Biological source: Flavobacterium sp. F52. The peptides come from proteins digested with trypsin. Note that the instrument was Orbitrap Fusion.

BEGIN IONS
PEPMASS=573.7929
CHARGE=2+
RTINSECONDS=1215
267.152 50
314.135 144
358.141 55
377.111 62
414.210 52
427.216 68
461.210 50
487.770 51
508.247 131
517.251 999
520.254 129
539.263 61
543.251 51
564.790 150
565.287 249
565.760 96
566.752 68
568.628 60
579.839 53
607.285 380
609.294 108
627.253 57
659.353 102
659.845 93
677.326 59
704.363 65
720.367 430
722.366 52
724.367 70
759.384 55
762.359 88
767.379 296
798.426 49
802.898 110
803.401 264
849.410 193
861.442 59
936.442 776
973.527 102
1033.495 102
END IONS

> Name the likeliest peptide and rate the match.
LPSEISGGMQK (confident, 99%)

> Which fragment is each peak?
520.254: y5
607.285: y6
720.367: y7
849.410: y8
936.442: y9
1033.495: y10
517.251: y10^2
427.216: b4
508.247: y10-18^2
564.790: prec-18^2
314.135: int(PSE)

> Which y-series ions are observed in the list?
y5, y6, y7, y8, y9 and y10.

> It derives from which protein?
ABC transporter-like protein (metN_1, A0A1G5J628, Flavobacterium anhuiense), residues 134 to 144.

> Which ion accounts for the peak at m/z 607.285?
The m/z 607.285 peak is y6, meaning the last 6 residues (SGGMQK), charge 1+.

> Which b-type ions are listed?
b4.